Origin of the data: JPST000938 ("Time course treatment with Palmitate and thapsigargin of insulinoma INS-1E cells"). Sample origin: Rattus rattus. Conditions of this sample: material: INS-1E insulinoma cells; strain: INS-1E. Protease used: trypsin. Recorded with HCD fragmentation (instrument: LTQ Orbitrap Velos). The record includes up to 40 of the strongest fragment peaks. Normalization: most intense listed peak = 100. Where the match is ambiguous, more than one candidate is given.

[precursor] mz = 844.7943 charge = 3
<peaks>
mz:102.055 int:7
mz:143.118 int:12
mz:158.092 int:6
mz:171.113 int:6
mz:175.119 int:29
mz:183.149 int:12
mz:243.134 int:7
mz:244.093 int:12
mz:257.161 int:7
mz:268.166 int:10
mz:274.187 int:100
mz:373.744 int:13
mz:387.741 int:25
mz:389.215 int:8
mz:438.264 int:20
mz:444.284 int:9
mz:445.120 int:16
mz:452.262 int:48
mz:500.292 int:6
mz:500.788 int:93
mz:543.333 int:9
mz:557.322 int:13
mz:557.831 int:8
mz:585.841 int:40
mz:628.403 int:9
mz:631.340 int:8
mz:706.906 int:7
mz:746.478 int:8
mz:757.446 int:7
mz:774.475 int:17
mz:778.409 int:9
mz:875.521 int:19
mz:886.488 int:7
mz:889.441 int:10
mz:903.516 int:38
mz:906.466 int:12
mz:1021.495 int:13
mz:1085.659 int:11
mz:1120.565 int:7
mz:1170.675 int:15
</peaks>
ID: [+304.2054]-RLAEEPLGLEVDQFLEDVR
How sure: very strong
Error: +2.9 ppm
Intensity explained: 84%
Cleavages seen: 12 of 18
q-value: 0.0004
Stretches of unproven order: R1-E4, L7-G8, L9-E10, L15-E16
Assignments:
mz,ion
175.119,y1
274.187,y2
389.215,y3
631.340,y5
778.409,y6
906.466,y7
1021.495,y8
1120.565,y9
774.475,b4
387.741,b4++
903.516,b5
452.262,b5++
500.788,b6++
1170.675,b8
585.841,b8++
706.906,b10++
158.092,y1-NH3
257.161,y2-NH3
889.441,y7-NH3
628.403,b3-NH3
757.446,b4-NH3
886.488,b5-NH3
746.478,a4
875.521,a5
143.118,int LG-CO
171.113,int LG
243.134,int LE
244.093,int DQ
268.166,int PLG
102.055,immonium E